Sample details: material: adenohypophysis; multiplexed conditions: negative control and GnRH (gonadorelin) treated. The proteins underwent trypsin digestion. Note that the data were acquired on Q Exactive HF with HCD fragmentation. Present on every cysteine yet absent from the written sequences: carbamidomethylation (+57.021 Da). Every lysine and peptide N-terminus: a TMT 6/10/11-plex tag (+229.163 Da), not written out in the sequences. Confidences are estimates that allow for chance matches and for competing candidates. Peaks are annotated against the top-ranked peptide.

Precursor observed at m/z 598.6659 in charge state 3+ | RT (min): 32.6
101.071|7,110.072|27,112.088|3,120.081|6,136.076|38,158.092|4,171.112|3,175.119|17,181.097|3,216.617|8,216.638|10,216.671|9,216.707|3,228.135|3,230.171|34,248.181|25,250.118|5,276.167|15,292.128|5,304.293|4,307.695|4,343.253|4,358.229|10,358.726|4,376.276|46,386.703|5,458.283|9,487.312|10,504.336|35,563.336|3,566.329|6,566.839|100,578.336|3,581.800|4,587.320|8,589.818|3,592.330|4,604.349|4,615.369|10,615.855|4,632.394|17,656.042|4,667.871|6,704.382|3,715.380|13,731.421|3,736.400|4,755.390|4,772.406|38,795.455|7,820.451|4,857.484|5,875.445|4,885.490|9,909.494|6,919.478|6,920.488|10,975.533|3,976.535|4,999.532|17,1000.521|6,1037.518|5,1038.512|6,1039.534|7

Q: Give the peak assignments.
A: 376.276 -> y1 +K, 504.336 -> y2 +Q, 632.394 -> y3 +Q, 795.455 -> y4 +Y, 909.494 -> y5 +N, 343.253 -> b1 +L, 458.283 -> b2 +D, 587.320 -> b3 +E, 715.380 -> b4 +Q, 772.406 -> b5 +G, 885.490 -> b6 +L, 999.532 -> b7 +N, 487.312 -> y2-NH3, 615.369 -> y3-NH3, 755.390 -> b5-NH3, 101.071 -> immonium Q, 136.076 -> immonium Y, 230.171 -> cleaved tag

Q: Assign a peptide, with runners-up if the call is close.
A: LDEQGLNYQQK
Match probability: 99%

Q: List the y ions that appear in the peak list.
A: y1, y2, y3, y4 and y5.

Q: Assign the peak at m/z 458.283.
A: Peak at m/z 458.283, assigned b2: the first 2 residues (LD), charge 1+.

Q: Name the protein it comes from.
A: Signal-induced proliferation-associated 1-like protein 1 (Sipa1l1, O35412), residues 602 to 612; number of other genes with the same peptide: 1.

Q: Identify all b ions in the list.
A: b1, b2, b3, b4, b5, b6 and b7.